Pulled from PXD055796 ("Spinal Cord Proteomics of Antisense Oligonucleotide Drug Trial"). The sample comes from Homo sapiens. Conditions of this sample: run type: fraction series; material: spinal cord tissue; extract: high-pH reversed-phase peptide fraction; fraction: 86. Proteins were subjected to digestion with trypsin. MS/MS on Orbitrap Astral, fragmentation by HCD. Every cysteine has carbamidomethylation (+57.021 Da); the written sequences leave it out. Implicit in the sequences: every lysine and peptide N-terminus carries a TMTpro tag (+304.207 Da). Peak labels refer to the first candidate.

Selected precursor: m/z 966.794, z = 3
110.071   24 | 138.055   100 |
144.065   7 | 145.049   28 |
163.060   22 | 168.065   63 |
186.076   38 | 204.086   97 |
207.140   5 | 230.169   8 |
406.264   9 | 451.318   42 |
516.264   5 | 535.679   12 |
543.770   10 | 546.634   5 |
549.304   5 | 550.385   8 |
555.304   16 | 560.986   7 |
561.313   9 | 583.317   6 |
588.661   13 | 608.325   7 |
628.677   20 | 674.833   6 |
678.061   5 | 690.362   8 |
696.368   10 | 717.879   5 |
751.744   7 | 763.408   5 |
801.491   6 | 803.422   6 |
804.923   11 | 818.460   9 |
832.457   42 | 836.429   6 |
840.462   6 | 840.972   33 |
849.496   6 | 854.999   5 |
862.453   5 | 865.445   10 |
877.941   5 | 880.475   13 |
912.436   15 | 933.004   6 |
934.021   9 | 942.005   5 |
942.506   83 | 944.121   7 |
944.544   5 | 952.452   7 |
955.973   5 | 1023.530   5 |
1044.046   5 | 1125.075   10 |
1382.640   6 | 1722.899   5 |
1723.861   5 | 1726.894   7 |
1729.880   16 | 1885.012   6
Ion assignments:
138.055  HexNAc fragment
204.086  HexNAc
942.506  Y1²⁺
168.065  HexNAc-2H2O
451.318  y1
186.076  HexNAc-H2O
840.972  Y0²⁺
110.071  imm H
628.677  Y1³⁺
1125.075  Y3²⁺
696.368  Y2³⁺
406.264  b1
550.385  y2
560.986  Y0³⁺
144.065  HexNAc fragment
801.491  y5
1044.046  Y2²⁺
516.264  y7-NH3²⁺
862.453  b5-H2O
Matches: {"TLN(+1216.42)CSGGHVK as its M+1 isotope": "strong"}
Modifications: an N-glycan of composition HexNAc2Hex5 on N3; Elemental formula: C105[13C]14H199N19[15N]4O56S; Theoretical neutral mass: 2896.3503 Da; Explained intensity: 58%; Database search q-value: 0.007; From protein: Disintegrin and metalloproteinase domain-containing protein 22 (ADAM22, Q9P0K1); Location: 632-641; Observed mass: 2897.360 Da (M+1 peak); Order not fixed by the main ion series: L2-S5, G6-H8